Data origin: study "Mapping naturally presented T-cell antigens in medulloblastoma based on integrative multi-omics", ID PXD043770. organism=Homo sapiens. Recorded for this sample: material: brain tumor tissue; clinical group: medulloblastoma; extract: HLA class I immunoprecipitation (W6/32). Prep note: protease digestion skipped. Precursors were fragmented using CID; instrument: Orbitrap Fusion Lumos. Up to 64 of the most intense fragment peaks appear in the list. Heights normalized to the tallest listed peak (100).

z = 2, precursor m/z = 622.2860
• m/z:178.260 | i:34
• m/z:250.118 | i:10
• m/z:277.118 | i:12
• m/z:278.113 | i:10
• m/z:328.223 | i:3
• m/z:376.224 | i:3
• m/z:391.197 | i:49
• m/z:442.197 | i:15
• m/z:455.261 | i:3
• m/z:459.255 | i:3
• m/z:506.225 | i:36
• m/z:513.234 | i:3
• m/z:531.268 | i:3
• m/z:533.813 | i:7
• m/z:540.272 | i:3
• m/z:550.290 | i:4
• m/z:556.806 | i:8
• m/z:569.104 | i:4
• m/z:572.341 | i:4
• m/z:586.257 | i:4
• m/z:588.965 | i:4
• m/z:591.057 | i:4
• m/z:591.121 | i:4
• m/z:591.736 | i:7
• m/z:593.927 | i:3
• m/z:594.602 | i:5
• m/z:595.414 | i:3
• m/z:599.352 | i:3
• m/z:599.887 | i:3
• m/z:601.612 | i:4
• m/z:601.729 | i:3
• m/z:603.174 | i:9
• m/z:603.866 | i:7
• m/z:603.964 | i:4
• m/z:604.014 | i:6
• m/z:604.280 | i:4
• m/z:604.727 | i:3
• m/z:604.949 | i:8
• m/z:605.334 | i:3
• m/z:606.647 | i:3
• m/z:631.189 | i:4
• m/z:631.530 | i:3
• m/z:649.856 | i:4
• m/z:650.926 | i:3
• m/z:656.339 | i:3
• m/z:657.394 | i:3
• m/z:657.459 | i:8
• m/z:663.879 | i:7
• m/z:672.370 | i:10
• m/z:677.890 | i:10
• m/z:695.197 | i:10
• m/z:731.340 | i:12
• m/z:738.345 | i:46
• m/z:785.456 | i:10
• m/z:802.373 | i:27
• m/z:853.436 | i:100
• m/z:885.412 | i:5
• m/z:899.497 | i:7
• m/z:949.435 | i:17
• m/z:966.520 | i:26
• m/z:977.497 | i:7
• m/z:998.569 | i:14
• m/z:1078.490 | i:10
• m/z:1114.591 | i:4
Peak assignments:
442.20  y3 +FEF
513.23  y4 +A
738.35  y6 +PQ
885.41  y7 +F
506.23  b4
731.34  b6 +PQ
802.37  b7 +A
949.44  b8 +F
1078.49  b9 +E
277.12  y2-H2O
Candidates, best first:
1) TEQFPQAFEF (99%)
Molecular formula: C59H78N12O18; Calculated monoisotopic mass: 1242.5557 Da; Mass error: +1.4 ppm; Share of listed intensity explained: 28%; Bond coverage: 6 of 9; Organism: Homo sapiens; Precursor neutral mass: 1242.557 Da; Order not fixed by the main ion series: T1-Q3, P5-Q6